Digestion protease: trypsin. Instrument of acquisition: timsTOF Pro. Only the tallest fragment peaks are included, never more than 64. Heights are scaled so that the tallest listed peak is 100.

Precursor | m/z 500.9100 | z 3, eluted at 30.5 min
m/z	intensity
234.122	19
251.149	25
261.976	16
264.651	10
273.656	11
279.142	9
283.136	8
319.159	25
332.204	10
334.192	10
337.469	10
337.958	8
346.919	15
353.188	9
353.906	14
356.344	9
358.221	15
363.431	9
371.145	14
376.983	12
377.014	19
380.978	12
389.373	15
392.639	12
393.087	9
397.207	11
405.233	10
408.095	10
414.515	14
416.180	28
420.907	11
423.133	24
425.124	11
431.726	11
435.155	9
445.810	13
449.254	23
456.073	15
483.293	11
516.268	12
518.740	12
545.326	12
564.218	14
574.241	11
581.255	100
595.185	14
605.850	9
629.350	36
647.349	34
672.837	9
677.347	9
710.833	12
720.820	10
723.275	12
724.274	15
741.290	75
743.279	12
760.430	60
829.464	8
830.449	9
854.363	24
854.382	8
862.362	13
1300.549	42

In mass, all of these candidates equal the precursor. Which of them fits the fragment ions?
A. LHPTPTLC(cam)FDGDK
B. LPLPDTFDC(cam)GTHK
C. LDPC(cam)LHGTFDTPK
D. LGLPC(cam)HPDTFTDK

A

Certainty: 99%
Fragment assignments:
581.255 → y5
741.290 → y6
760.430 → b7
647.349 → b6
416.180 → y4-H2O
251.149 → b2
319.159 → y3
423.133 → internal C(cam)FD
854.363 → y7
449.254 → b4
371.145 → y6++
723.275 → y6-H2O
273.656 → b5++
397.207 → internal PTPT
264.651 → b5-H2O++